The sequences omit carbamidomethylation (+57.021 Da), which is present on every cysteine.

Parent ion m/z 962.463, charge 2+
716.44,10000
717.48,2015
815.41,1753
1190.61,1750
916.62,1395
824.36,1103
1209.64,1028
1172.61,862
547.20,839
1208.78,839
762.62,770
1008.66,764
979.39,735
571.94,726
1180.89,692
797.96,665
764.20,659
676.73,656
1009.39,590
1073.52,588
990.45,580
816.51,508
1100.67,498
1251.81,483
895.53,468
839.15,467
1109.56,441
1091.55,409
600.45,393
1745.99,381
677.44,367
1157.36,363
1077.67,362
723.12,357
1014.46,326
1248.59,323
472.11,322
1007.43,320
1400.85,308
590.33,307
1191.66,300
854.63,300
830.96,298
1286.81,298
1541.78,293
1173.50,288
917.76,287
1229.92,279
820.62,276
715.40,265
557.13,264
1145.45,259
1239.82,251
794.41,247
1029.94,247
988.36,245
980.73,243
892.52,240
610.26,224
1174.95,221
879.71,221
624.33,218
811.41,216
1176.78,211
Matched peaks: 610.26 [a6], 677.44 [b7-18], 716.44 [y6], 717.48 [y6 M+1], 815.41 [y7], 816.51 [y7 M+1], 824.36 [b8], 895.53 [b9], 916.62 [y8], 917.76 [y8 M+1], 990.45 [b10-18], 1008.66 [b10], 1091.55 [b11-18], 1100.67 [y10], 1109.56 [b11], 1190.61 [b12-18], 1191.66 [b12-18 M+1], 1208.78 [b12], 1229.92 [y11], 1286.81 [y12], 1400.85 [y14]
Best hit: LSYCGGGEALTVPFEPAR
P(correct): 99%
Modified residues: only the fixed ones; Elemental formula: C85H130N22O27S; Explained intensity: 58%; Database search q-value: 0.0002; Measured neutral mass: 1922.911 Da

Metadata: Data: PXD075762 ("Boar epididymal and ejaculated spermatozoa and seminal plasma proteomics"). The material is from Sus scrofa domesticus. Conditions of this sample: strain: Pietrain; material: epididymal spermatozoa; health: mature fertile; fraction: gel band 15; extract: SDS extraction, SDS-PAGE in-gel tryptic digest. Digestion protease: trypsin. MS instrument: LTQ Orbitrap Velos | fragmentation: CID. The fragment scans are low resolution (about ±0.5 m/z).